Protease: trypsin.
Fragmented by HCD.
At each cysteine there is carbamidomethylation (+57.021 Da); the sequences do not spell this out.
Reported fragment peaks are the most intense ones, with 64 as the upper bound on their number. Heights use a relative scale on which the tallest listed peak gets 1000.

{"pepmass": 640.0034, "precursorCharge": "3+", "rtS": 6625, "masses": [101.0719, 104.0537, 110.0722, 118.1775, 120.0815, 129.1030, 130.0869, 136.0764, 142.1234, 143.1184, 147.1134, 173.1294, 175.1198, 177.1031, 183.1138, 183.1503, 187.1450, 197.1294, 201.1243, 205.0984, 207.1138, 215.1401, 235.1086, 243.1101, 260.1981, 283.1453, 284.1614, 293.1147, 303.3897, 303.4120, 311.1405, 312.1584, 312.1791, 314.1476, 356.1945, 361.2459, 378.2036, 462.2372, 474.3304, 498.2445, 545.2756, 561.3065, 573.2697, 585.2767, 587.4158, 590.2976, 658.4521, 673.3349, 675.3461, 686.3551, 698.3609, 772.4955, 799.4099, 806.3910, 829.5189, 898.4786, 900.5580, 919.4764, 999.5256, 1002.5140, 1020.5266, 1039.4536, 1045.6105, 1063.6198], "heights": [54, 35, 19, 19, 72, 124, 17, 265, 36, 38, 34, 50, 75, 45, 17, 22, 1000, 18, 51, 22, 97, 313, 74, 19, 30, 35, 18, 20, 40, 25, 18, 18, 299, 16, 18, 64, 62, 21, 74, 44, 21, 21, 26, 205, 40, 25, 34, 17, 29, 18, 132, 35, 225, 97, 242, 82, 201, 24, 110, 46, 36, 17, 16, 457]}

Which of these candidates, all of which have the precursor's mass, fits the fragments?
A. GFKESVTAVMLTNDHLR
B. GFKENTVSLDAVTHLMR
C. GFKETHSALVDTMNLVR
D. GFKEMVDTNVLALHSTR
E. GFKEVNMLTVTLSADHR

GFKEVNMLTVTLSADHR, candidate E.

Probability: 99%
Fragment matches:
imm. M 104.0537
imm. H 110.0722
imm. F 120.0815
y1+ 175.1198
a2+ 177.1031
b2+ 205.0984
y2+ 312.1791
b4+ 462.2372
y4+ 498.2445
b5+ 561.3065
y5+ 585.2767
b6+ 675.3461
y6+ 698.3609
y7+ 799.4099
b7+ 806.3910
y8+ 898.4786
b8+ 919.4764
y9+ 999.5256
b9-H2O+ 1002.5140
b9+ 1020.5266
Likely also present: TIYAGNAILTLK, charge 2, m/z 639.38; its peaks: y1+ 147.1134, b2+ 215.1401, y2+ 260.1981, y3+ 361.2459, b3+ 378.2036, y4+ 474.3304, y5+ 587.4158, y6+ 658.4521, y7+ 772.4955, y8+ 829.5189, y9+ 900.5580, y10+ 1063.6198